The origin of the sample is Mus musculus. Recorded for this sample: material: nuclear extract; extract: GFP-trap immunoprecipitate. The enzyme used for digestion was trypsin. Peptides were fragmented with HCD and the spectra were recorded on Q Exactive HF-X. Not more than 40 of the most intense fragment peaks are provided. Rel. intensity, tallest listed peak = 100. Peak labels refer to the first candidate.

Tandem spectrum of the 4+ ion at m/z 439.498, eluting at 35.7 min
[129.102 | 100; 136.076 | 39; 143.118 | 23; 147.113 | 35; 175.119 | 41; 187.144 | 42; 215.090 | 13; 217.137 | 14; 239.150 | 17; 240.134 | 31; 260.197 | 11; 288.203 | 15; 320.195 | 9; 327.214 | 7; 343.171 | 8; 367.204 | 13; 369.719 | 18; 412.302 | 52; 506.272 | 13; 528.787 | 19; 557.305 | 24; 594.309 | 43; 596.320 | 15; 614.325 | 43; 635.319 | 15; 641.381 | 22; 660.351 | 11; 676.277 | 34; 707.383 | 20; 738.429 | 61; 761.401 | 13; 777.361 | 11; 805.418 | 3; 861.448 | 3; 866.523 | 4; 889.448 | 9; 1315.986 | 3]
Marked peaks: 129.102 y1-H2O | 147.113 y1 | 187.144 a2 | 260.197 y2 | 343.171 RAD internal | 369.719 y6(2+) | 557.305 b5 | 596.320 b6-H2O | 614.325 b6 | 641.381 y5 | 738.429 y6 | 761.401 b7 | 866.523 y7 | 889.448 b8
Candidate: TIRADGFQKPPHFIK
Confidence in the match: secure
Intensity explained: 47% | Bonds covered: 8 of 14 | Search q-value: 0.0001 | Protein: BCLAF1 and THRAP3 family member 3 (Bclaf3, A2AG58) | Protein positions: 608-622 | Residues the ladder does not order: T1-D5, P11-F13